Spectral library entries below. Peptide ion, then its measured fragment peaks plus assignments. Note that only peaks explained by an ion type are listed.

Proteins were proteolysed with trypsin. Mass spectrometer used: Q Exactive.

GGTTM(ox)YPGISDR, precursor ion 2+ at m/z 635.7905
136.076 35 immonium Y
155.081 8 internal PG
158.092 6 y1-NH3
159.077 8 internal GT
173.129 6 internal IS-CO
175.119 46 y1
198.087 9 b3-H2O
201.124 7 internal IS
216.098 5 b3
249.090 12 internal TM(ox)
299.135 10 b4-H2O
377.178 14 y3
446.172 5 b5-H2O
470.225 4 internal PGISD
547.285 15 y5
563.243 5 b6-CH4SO
626.327 5 y6-H2O
627.311 7 y6-NH3
644.336 100 y6
789.386 5 y7-H2O
807.399 38 y7
890.437 16 y8-CH4SO
954.427 6 y8
991.483 4 y9-CH4SO
Estimated probability: 0.99

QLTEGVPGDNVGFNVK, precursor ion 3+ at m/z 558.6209
120.081 52 immonium F
129.102 100 y1-H2O
130.087 14 y1-NH3
147.113 24 y1
214.155 14 a2
224.139 11 b2-H2O
225.123 12 b2-NH3
242.150 10 b2
246.181 15 y2
270.108 38 internal PGD
288.119 25 internal TEG
319.140 29 internal GFN
326.171 16 b3-NH3
343.199 12 b3
360.224 16 y3
384.150 29 internal PGDN
511.250 18 b5-H2O
564.316 64 y5
610.319 17 b6-H2O
949.475 14 y9
Estimated probability: 0.99